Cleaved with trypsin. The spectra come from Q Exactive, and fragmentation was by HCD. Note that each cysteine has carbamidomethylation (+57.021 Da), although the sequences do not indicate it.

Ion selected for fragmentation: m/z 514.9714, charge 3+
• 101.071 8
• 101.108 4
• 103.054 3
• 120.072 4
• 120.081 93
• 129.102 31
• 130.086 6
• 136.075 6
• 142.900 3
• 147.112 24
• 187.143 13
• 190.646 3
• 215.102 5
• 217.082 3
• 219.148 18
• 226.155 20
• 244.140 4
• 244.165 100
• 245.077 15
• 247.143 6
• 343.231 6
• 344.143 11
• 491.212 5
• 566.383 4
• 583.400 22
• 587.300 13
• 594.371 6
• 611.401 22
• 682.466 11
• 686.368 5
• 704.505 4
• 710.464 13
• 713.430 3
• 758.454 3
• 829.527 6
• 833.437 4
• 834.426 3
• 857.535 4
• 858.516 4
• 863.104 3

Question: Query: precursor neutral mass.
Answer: In daltons, 1541.892, from (m/z − 1.00728) × 3.

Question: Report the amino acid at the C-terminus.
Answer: Lysine, K.

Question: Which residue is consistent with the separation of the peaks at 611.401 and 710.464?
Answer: Measured gap 99.063 versus residue mass 99.068: a match to valine (V).

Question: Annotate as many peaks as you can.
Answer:
- y2, 244.165
- imm. F, 120.081
- y1-H2O, 129.102
- y1, 147.112
- a6, 583.400
- b6, 611.401
- y2-H2O, 226.155
- VF-CO internal, 219.148
- DE internal, 245.077
- b7, 710.464
- y5, 587.300
- a7, 682.466
- VDE internal, 344.143
- b6-NH3, 594.371
- y1-NH3, 130.086
- y3, 343.231
- VF internal, 247.143
- VD internal, 215.102
- y6, 686.368
- FVDE internal, 491.212
- y7, 833.437
- a1, 101.108
- b8, 857.535
- DE-CO internal, 217.082

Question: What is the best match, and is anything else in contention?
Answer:
* KLRGGVVFVDEVPK [very high, 99%]